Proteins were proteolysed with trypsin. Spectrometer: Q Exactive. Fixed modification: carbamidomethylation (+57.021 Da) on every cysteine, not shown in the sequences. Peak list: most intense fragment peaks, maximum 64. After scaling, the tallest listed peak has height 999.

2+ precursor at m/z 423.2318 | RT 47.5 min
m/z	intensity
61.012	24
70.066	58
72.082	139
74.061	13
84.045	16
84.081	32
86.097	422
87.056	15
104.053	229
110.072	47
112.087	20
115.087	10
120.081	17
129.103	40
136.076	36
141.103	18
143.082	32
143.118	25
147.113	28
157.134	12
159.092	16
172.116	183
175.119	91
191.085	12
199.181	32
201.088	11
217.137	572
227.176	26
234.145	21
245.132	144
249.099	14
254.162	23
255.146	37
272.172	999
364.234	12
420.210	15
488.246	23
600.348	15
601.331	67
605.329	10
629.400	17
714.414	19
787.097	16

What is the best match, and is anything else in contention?
* MLLTDPR, 99%

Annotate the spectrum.
272.172 y2 | 217.137 a2 | 86.097 immonium L/I | 104.053 immonium M | 245.132 b2 | 175.119 y1 | 601.331 y5 | 70.066 immonium P | 255.146 y2-NH3 | 199.181 internal-LL-CO | 227.176 internal-LL | 488.246 y4 | 254.162 y2-H2O | 112.087 immonium R-NH3 | 714.414 y6 | 74.061 immonium T

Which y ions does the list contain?
y1, y2, y4, y5 and y6.

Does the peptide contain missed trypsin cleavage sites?
No, none.

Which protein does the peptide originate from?
Flavin-containing monooxygenase (A0A8C4GFU2), residues 460 to 466 (shared; other genes: 1).

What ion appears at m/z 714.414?
It is y6 at m/z 714.414: the last 6 residues (LLTDPR), charge 1+.